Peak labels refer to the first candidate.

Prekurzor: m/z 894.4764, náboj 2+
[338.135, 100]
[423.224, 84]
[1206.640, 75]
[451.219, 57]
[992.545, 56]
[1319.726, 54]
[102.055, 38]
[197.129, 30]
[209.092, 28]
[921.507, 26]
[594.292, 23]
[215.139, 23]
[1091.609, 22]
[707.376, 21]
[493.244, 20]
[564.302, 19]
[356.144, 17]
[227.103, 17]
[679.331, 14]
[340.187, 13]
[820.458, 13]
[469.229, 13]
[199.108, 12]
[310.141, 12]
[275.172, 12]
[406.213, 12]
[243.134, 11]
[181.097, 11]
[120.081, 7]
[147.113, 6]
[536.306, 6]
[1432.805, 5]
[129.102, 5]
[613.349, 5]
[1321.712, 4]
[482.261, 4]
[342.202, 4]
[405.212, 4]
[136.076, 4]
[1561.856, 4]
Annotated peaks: 102.055 a1, 129.102 y1-H2O, 147.113 y1, 197.129 internal TL-H2O, 199.108 a2, 209.092 b2-H2O, 215.139 internal TL, 227.103 b2, 243.134 internal EI, 275.172 y3, 338.135 b3-H2O, 340.187 internal PEI, 342.202 internal IID, 356.144 b3, 406.213 y4, 451.219 b4-H2O, 469.229 b4, 493.244 y5, 564.302 b5-H2O, 594.292 y6, 679.331 b6-H2O, 707.376 y7, 820.458 y8, 921.507 y9, 992.545 y10, 1091.609 y11, 1206.640 y12, 1319.726 y13, 1432.805 y14, 1561.856 y15
Best match: EPEIIDVATLLTSMGAK (99%)
Modified residues: none | Formula: C78H134N18O27S | Monoisotopic mass: 1786.9387 Da | Error: -0.2 ppm | Bond coverage: 14 of 16 | Protein: UDP-N-acetylglucosamine 1-carboxyvinyltransferase 2 (murAB, P19670) | Organism: Bacillus subtilis | Measured neutral mass: 1786.938 Da | Order taken from the database: E1-P2, G15-A16

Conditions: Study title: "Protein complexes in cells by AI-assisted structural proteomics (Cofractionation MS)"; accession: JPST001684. Material from Bacillus subtilis subsp. subtilis str. 168 was analysed. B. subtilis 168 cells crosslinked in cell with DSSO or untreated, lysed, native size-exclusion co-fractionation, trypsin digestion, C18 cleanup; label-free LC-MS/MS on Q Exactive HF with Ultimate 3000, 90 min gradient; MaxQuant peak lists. Sample details: strain: 168. Proteins were cut into peptides with trypsin.